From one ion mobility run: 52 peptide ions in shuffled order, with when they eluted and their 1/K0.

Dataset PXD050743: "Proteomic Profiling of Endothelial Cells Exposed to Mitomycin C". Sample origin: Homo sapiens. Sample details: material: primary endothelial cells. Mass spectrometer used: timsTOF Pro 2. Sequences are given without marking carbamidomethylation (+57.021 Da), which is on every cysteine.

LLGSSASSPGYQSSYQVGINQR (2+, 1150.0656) RT 28.6 min; 1/K0 = 1.208
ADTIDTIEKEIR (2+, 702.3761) RT 31.8 min; 1/K0 = 1.002
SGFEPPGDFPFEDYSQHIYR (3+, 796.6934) RT 50.1 min; 1/K0 = 0.939
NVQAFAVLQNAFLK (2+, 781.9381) RT 58.4 min; 1/K0 = 1.085
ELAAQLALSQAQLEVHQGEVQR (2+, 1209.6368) RT 42.2 min; 1/K0 = 1.383
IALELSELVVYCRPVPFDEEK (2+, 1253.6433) RT 57.2 min; 1/K0 = 1.377
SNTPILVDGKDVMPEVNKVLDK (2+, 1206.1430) RT 45.1 min; 1/K0 = 1.304
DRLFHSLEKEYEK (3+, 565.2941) RT 18.9 min; 1/K0 = 0.851
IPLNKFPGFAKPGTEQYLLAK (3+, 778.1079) RT 42.6 min; 1/K0 = 0.977
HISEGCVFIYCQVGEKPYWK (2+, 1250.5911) RT 37.5 min; 1/K0 = 1.396
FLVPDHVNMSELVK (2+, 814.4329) RT 45.2 min; 1/K0 = 1.064
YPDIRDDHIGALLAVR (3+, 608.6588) RT 41.2 min; 1/K0 = 0.867
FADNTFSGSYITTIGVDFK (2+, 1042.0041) RT 54.6 min; 1/K0 = 1.181
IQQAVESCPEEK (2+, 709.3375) RT 9.0 min; 1/K0 = 0.962
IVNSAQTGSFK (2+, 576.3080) RT 11.3 min; 1/K0 = 0.878
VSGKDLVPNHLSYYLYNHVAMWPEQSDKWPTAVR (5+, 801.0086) RT 52.0 min; 1/K0 = 1.019
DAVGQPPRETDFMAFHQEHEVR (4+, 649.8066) RT 25.2 min; 1/K0 = 0.902
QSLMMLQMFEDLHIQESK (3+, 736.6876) RT 59.7 min; 1/K0 = 0.939
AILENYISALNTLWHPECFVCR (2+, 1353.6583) RT 62.2 min; 1/K0 = 1.470
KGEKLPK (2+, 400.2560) RT 4.0 min; 1/K0 = 0.735
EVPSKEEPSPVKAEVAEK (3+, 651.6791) RT 11.9 min; 1/K0 = 0.884
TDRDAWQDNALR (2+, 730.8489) RT 15.4 min; 1/K0 = 0.985
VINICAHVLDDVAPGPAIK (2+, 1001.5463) RT 44.6 min; 1/K0 = 1.205
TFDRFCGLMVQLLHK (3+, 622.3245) RT 52.4 min; 1/K0 = 0.878
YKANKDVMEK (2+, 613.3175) RT 6.4 min; 1/K0 = 0.908
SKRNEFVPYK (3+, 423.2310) RT 10.2 min; 1/K0 = 0.698
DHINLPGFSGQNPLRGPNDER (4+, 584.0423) RT 35.8 min; 1/K0 = 0.865
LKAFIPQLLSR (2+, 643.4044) RT 44.1 min; 1/K0 = 0.970
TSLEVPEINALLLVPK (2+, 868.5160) RT 61.2 min; 1/K0 = 1.201
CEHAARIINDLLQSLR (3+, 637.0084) RT 48.9 min; 1/K0 = 0.876
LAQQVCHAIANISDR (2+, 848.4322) RT 25.0 min; 1/K0 = 1.099
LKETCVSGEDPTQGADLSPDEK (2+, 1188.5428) RT 17.6 min; 1/K0 = 1.196
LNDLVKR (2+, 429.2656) RT 9.1 min; 1/K0 = 0.781
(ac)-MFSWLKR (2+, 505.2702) RT 53.0 min; 1/K0 = 0.839
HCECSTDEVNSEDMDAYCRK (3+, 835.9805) RT 12.4 min; 1/K0 = 0.999
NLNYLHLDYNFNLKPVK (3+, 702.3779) RT 46.4 min; 1/K0 = 0.922
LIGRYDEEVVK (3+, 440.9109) RT 18.0 min; 1/K0 = 0.731
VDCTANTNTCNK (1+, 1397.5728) RT 5.9 min; 1/K0 = 1.532
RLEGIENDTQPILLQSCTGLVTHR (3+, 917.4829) RT 39.6 min; 1/K0 = 1.068
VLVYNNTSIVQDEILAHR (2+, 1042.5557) RT 42.2 min; 1/K0 = 1.210
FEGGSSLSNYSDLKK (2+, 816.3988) RT 18.9 min; 1/K0 = 1.060
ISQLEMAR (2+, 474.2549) RT 15.5 min; 1/K0 = 0.812
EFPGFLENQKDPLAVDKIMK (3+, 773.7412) RT 49.1 min; 1/K0 = 0.983
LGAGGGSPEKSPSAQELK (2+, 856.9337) RT 11.3 min; 1/K0 = 1.069
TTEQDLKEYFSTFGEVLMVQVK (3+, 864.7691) RT 61.4 min; 1/K0 = 1.077
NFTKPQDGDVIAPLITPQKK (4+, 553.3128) RT 32.9 min; 1/K0 = 0.908
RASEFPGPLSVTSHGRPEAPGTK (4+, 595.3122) RT 21.1 min; 1/K0 = 0.881
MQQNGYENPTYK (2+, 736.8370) RT 10.7 min; 1/K0 = 0.969
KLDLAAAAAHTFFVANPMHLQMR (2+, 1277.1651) RT 54.9 min; 1/K0 = 1.495
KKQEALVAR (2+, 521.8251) RT 6.2 min; 1/K0 = 0.857
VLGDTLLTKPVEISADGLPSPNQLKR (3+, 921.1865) RT 48.9 min; 1/K0 = 1.133
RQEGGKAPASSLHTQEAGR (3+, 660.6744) RT 6.4 min; 1/K0 = 0.856